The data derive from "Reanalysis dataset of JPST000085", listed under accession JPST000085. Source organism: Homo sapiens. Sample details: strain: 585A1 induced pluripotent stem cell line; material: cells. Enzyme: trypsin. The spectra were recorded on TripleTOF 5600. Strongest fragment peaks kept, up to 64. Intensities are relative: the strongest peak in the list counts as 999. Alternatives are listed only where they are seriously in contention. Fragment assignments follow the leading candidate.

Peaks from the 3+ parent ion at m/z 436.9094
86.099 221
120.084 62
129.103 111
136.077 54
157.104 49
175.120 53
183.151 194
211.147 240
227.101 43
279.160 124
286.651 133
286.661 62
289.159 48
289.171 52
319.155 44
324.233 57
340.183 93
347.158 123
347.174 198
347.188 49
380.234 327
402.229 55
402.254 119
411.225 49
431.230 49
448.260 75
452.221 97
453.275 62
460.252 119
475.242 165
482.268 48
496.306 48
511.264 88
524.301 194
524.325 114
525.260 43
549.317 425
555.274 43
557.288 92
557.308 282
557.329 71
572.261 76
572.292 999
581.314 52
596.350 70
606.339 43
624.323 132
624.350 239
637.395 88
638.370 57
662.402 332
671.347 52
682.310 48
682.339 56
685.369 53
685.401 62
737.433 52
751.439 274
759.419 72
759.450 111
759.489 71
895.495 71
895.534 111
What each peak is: 175.120 = y1, 289.159 = y2, 475.242 = y3, 572.292 = y4, 286.651 = y4++, 685.369 = y5, 448.260 = y7++, 737.433 = b8, 555.274 = y4-NH3, 129.103 = a2, 431.230 = p-NH3+++, 411.225 = AEPL internal, 511.264 = LPWN internal, 86.099 = L/I immonium
Top hit: GVGAEPLLPWNR (99%)
PTMs: none | Elemental formula: C60H93N17O16 | Backbone bonds with an ion: 6 of 11 | Observed mass: 1307.706 Da | Order not shown by the fragments: G1-E5, P6-L7